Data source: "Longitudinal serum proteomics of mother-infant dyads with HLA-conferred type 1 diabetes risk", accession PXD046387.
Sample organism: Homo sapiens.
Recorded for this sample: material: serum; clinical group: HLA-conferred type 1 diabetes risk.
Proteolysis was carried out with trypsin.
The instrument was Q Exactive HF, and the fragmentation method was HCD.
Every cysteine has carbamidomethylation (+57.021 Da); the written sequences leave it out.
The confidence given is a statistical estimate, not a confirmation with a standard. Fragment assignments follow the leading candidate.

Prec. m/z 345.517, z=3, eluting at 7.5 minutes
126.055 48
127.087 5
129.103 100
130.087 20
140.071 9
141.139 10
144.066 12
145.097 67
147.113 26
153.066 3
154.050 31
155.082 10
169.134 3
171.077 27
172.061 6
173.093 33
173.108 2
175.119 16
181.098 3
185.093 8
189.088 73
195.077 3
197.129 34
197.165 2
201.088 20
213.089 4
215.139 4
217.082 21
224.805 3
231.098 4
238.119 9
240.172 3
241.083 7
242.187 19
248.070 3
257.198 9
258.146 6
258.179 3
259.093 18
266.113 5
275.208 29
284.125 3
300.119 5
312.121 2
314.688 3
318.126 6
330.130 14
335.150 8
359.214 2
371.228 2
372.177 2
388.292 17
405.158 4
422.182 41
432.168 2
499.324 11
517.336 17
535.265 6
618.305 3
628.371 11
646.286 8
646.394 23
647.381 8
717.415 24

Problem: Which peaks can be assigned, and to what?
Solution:
mz,ion
147.113,y1 +K
275.208,y2 +K
388.292,y3 +L
517.336,y4 +E
717.415,y6 +AE
359.214,y6 2+
217.082,b2 +SE
129.103,y1-H2O
130.087,y1-NH3
257.198,y2-H2O
258.179,y2-NH3
499.324,y4-H2O
628.371,y5-H2O
314.688,y5-H2O 2+
300.119,b3-H2O
189.088,a2
312.121,internal AEE-H2O
330.130,internal AEE
371.228,internal ELK
372.177,internal EEL

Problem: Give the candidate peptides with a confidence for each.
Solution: SETAEELKK
How sure: confident, 99%

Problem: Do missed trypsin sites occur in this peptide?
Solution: Yes, 1; the enzyme did not cut after K8.